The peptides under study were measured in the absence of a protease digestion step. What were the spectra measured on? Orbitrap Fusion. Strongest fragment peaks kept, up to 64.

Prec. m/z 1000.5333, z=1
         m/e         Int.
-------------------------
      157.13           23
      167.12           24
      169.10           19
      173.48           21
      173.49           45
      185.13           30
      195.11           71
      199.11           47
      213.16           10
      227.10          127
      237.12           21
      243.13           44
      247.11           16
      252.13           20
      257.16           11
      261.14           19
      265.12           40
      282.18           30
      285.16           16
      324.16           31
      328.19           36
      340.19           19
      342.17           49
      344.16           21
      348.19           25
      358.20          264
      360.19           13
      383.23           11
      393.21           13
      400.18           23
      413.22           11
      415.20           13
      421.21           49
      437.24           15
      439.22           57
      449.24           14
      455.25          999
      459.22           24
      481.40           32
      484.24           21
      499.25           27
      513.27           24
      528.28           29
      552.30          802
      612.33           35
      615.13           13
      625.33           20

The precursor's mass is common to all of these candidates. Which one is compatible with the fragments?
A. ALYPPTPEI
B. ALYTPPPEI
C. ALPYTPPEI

B
Matched b and y fragment ions: 4 for A, 7 for B and 5 for C.

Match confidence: 99%
Annotated peaks: a2 = 157.13 | int. PP-CO = 167.12 | b2 = 185.13 | int. PP = 195.11 | int. TP = 199.11 | int. PE = 227.10 | int. YT-CO = 237.12 | y2-H2O = 243.13 | int. YT-H2O = 247.11 | y2 = 261.14 | int. YT = 265.12 | int. PPE = 324.16 | y3-H2O = 340.19 | b3 = 348.19 | y3 = 358.20 | int. TPPP = 393.21 | int. PPPE = 421.21 | y4-H2O = 437.24 | b4 = 449.24 | y4 = 455.25 | int. YTPP = 459.22 | b5-H2O = 528.28 | y5 = 552.30 | b6-H2O = 625.33